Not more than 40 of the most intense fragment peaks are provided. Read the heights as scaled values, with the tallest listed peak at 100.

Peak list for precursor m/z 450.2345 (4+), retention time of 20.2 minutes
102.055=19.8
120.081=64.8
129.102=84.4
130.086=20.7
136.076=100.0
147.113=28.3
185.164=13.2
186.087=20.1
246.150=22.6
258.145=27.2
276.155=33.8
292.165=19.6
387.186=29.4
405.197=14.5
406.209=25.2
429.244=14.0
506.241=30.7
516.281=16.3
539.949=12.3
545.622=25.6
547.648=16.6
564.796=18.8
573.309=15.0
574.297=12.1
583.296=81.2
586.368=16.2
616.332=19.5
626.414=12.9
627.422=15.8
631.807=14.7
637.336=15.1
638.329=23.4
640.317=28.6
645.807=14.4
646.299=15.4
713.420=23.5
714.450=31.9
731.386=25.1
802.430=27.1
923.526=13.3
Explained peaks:
- 147.113: y(1) +K
- 276.155: y(2) +E
- 405.197: y(3) +E
- 506.241: y(4) +T
- 583.296: y(10) 2+
- 640.317: y(11) 2+ +N
- 545.622: y(14) 3+ +KNL
- 292.165: b(2) +YK
- 406.209: b(3) +N
- 573.309: b(10) 2+
- 129.102: y(1)-H2O
- 130.086: y(1)-NH3
- 258.145: y(2)-H2O
- 387.186: y(3)-H2O
- 631.807: y(11)-NH3 2+
- 564.796: b(10)-NH3 2+
- 638.329: b(11)-NH3 2+
- 102.055: imm E
- 120.081: imm F
- 136.076: imm Y
Rank 1: YKNLNGLRGEFTEEK (0.99)
Precursor error: +1.8 ppm; Explained intensity: 66%; From protein: Uncharacterized protein (Amuc_1229, B2URG9); Observed mass: 1796.909 Da; Stretches of unproven order: G6-E10

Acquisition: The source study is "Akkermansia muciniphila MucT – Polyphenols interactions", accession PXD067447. The sample analysed here came from Akkermansia muciniphila ATCC BAA-835. Conditions of this sample: strain: MucT (ATCC BAA-835); material: cells; medium: basal medium; treatment: vehicle control; time: 21 h. The enzyme used for digestion was trypsin. The mass spectrometer used was Orbitrap Exploris 480, with HCD as the fragmentation method.